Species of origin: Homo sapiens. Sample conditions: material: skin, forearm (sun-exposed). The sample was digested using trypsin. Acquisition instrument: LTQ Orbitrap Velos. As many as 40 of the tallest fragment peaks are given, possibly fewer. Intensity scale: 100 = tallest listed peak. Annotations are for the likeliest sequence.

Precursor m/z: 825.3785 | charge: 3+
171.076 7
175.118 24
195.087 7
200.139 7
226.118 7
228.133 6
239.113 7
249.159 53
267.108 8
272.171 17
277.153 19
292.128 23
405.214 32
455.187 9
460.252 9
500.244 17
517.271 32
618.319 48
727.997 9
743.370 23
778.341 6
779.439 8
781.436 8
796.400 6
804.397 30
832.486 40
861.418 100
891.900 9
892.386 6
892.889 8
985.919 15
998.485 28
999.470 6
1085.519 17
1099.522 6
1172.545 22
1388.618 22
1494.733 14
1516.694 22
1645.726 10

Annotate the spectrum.
175.118 = y1 | 195.087 = int. HG | 200.139 = int. QV-CO | 228.133 = int. QV | 239.113 = int. TH | 249.159 = a2 | 267.108 = int. HE | 277.153 = b2 | 292.128 = int. YQ | 405.214 = b3 | 455.187 = int. STHE | 460.252 = y4 | 500.244 = y5-NH3 | 517.271 = y5 | 618.319 = y6 | 804.397 = y7 | 861.418 = y8 | 891.900 = y16 2+ | 985.919 = y18 2+ | 998.485 = y9 | 1085.519 = y10 | 1172.545 = y11 | 1388.618 = y13 | 1516.694 = y14 | 1645.726 = y15

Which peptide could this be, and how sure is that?
LYQVSTHEQSESSHGWTGPSTR
ID confidence: confident, 99%